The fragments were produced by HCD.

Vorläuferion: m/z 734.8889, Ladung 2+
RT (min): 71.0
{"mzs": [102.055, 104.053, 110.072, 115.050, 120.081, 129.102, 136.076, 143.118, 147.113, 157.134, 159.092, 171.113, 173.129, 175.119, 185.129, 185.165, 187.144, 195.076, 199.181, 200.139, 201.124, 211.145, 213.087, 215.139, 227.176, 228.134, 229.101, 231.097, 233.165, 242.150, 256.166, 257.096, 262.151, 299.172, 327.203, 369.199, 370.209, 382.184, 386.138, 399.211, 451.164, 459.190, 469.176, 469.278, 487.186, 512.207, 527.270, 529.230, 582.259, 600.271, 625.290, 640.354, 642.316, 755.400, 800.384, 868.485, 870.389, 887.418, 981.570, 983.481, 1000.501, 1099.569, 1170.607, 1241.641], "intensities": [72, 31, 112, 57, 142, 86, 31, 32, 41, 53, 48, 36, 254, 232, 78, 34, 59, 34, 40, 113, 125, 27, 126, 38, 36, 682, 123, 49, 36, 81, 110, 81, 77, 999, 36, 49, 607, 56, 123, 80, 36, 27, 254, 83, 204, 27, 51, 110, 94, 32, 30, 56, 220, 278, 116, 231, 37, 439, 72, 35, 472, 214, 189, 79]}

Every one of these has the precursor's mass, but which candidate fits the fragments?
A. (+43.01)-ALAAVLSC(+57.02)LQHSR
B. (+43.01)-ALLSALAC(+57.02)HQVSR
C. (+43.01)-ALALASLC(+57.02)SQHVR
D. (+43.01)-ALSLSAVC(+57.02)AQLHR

A = (+43.01)-ALAAVLSC(+57.02)LQHSR. Compare the matched b and y ions: 16 for A, 5 for B, 6 for C and 4 for D.

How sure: 0.99
Fragment annotation:
299.172  b3
228.134  b2
370.209  b4
1000.501  y8
887.418  y7
173.129  int. LS-CO
175.119  y1
1099.569  y9
1170.607  y10
201.124  int. LS
800.384  y6
200.139  a2
110.072  H immonium
256.166  int. LAA
469.278  b5
242.150  int. LQ
399.211  y3
1241.641  y11
185.129  int. LA
262.151  y2
115.050  b1
382.184  y3-NH3
640.354  y5
157.134  int. LA-CO
527.270  y4
870.389  y7-NH3
171.113  int. AV
983.481  y8-NH3
143.118  int. AV-CO